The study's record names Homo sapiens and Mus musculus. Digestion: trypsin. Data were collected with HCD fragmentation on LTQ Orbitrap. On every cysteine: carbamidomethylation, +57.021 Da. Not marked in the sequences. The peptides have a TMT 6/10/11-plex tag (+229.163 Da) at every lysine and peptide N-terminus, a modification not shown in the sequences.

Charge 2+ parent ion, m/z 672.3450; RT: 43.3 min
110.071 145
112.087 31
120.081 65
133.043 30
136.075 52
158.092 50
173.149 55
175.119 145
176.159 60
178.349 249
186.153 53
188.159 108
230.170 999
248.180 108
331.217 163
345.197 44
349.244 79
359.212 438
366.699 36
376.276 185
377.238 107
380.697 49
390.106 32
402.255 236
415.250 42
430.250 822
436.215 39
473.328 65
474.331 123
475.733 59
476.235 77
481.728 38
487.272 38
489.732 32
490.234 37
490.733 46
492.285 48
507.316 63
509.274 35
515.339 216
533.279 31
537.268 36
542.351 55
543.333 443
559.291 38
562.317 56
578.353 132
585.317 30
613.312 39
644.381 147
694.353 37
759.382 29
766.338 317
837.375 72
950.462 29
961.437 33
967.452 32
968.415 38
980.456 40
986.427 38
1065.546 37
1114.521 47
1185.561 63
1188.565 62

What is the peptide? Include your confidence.
FCNDAMK (99%)

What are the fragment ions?
| m/z | ion |
|---|---|
| 376.276 | y1 |
| 507.316 | y2 |
| 578.353 | y3 |
| 967.452 | y6 |
| 377.238 | b1 |
| 537.268 | b2 |
| 766.338 | b4 |
| 837.375 | b5 |
| 968.415 | b6 |
| 349.244 | a1 |
| 509.274 | a2 |
| 120.081 | imm. F |
| 133.043 | imm. C(cam) |
| 230.170 | cleaved tag |

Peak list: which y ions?
y1, y2, y3 and y6.